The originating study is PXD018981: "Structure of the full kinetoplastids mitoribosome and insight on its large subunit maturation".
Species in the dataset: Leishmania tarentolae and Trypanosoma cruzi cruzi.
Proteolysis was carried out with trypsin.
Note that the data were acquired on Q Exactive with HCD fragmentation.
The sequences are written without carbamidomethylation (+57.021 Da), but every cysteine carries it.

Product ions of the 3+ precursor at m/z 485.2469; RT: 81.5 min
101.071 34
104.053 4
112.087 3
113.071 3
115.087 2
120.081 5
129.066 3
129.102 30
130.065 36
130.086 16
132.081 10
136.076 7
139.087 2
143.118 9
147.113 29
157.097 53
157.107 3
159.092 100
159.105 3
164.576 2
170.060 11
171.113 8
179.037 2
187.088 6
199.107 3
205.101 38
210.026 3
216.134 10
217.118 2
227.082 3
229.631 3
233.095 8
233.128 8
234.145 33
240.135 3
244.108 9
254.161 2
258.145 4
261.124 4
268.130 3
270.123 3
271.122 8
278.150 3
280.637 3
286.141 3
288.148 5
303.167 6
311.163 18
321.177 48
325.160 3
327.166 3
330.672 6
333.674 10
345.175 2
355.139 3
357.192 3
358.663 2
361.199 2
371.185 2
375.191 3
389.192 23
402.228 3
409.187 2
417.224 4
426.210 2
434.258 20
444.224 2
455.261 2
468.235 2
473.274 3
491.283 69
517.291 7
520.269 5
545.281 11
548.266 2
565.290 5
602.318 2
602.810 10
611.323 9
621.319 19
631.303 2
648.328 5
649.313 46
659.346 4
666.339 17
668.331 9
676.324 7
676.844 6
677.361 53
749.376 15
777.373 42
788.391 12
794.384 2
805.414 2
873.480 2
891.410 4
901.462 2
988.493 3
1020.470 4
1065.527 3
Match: TMRPYQWGLSSK (99%)
Chemical formula: C65H100N18O18S; Precursor mass error: +0.3 ppm; Backbone bonds with an ion: 10 of 11; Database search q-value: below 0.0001; Protein match: Trichohyalin (LtaPh_2210000, A0A640KG94); Taxon: Leishmania tarentolae; Observed mass: 1452.719 Da; Residues whose order the peaks leave open: P4-Y5
Explained peaks: 101.071 [imm(Q)]; 104.053 [imm(M)]; 112.087 [imm(R-NH3)]; 129.102 [y1-H2O]; 130.086 [y1-NH3]; 136.076 [imm(Y)]; 143.118 [int GL-CO]; 147.113 [y1]; 159.092 [imm(W)]; 171.113 [int GL]; 205.101 [a2]; 216.134 [y2-H2O]; 217.118 [y2-NH3]; 233.095 [b2]; 233.128 [int PY-CO]; 234.145 [y2]; 240.135 [int GLS-H2O]; 244.108 [int WG]; 254.161 [int RP]; 258.145 [int GLS]; 261.124 [int PY]; 288.148 [int MR]; 303.167 [y3-H2O]; 321.177 [y3]; 325.160 [b5^2+]; 330.672 [y6-NH3^2+]; 345.175 [int GLSS]; 357.192 [int WGL]; 361.199 [a3]; 371.185 [b3-H2O]; 389.192 [b3]; 417.224 [int RPY]; 434.258 [y4]; 444.224 [int WGLS]; 468.235 [b4-H2O]; 473.274 [y5-H2O]; 491.283 [y5]; 545.281 [int RPYQ]; 548.266 [int MRPY]; 602.318 [y10-H2O^2+]; 602.810 [y10-NH3^2+]; 611.323 [y10^2+]; 621.319 [a5]; 631.303 [b5-H2O]; 649.313 [b5]; 659.346 [y6-H2O]; 668.331 [y11-NH3^2+]; 676.844 [y11^2+]; 677.361 [y6]; 749.376 [a6]; 777.373 [b6]; 788.391 [y7-NH3]; 805.414 [y7]; 1020.470 [b8]; 1065.527 [y9]